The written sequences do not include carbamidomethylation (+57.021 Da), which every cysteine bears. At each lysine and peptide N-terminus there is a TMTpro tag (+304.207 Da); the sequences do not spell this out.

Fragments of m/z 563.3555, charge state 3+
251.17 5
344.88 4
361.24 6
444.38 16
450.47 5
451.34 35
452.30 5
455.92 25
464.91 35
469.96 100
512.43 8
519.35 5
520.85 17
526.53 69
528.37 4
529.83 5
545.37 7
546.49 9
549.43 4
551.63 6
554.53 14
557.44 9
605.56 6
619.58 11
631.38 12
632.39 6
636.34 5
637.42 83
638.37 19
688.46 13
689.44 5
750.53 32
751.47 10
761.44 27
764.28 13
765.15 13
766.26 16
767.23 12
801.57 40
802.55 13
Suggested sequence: IQAALHLWK
Estimated probability: 99%
Next best: nothing close
Mods: only the fixed ones
Molecular formula: C68[13C]14H132N16[15N]4O17
Matched intensity: 65%
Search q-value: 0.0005
Source protein: Tetratricopeptide repeat protein 39B (Ttc39b, D3ZC96)
Residues: 604-612
Neutral mass: 1687.045 Da
Residues whose order the peaks leave open: I1-Q2
Identified fragments: 344.88 -> b4(2+); 444.38 -> y4(2+); 451.34 -> y1; 452.30 -> y1 13C; 469.96 -> b6(2+); 526.53 -> b7(2+); 528.37 -> b2-18; 546.49 -> b2; 557.44 -> prec-18(3+); 619.58 -> b8(2+); 637.42 -> y2; 638.37 -> y2 13C; 688.46 -> b4; 689.44 -> b4 13C; 750.53 -> y3; 751.47 -> y3 13C; 801.57 -> b5; 802.55 -> b5 13C

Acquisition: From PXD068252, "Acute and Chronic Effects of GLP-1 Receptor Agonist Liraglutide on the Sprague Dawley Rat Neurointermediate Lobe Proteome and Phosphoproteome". Material from Rattus norvegicus was analysed. Proteins were digested with trypsin. Which instrument and fragmentation? Orbitrap Fusion Lumos and CID. Fragment tolerance: 0.5 m/z.